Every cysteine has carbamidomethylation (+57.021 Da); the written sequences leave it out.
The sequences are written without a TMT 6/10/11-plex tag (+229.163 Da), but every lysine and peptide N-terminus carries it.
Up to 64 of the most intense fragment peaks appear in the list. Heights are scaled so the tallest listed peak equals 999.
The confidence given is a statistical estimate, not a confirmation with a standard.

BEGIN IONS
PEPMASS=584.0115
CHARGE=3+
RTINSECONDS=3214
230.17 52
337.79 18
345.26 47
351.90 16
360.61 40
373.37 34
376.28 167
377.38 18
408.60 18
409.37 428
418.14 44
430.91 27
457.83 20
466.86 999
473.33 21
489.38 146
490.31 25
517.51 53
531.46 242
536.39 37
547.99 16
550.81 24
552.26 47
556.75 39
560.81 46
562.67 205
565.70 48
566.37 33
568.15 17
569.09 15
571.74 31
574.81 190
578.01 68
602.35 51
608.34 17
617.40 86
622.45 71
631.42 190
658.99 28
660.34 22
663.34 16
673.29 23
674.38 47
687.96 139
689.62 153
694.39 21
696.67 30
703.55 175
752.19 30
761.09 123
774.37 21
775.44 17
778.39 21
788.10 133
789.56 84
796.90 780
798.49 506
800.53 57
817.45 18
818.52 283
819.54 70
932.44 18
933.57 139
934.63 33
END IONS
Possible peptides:
#1 DKDDESLIK (0.99)
Modified residues: only the fixed ones
Formula: C68[13C]12H135N14[15N]3O25
Calculated monoisotopic mass: 1749.0129 Da
Explained intensity: 53%
Cleavages seen: 7 of 8
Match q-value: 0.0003
From protein: Rho GDP-dissociation inhibitor 2 (ARHGDIB, P52566)
Location: 39-47
Species: Homo sapiens
Precursor neutral mass: 1749.013 Da
Termini: one end was not made by the enzyme
Order not fixed by the main ion series: K2-D3
Identified fragments: b4(2+) 466.86, b3(2+) 409.37, y5 818.52, b5(2+) 531.46, b6(2+) 574.81, b7(2+) 631.42, y8(2+) 703.55, y1 376.28, y4 689.62, y2 489.38, b8(2+) 687.96, y6 933.57, a3 789.56, y5 13C 819.54, a2 674.38, y6 13C 934.63, y2 13C 490.31, y1 13C 377.38

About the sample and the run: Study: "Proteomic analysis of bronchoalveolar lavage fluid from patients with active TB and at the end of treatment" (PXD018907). Biological source: Homo sapiens. Conditions of this sample: material: bronchoalveolar lavage fluid supernatant; mixed groups: active TB pretreatment and end of treatment in one TMT set; extract: albumin and IgG depleted, C18 StageTip fractionated peptides; fraction: fraction 3. Proteins were subjected to digestion with trypsin. Which instrument and fragmentation? Orbitrap Fusion Lumos and CID. Fragment tolerance: 0.5 m/z.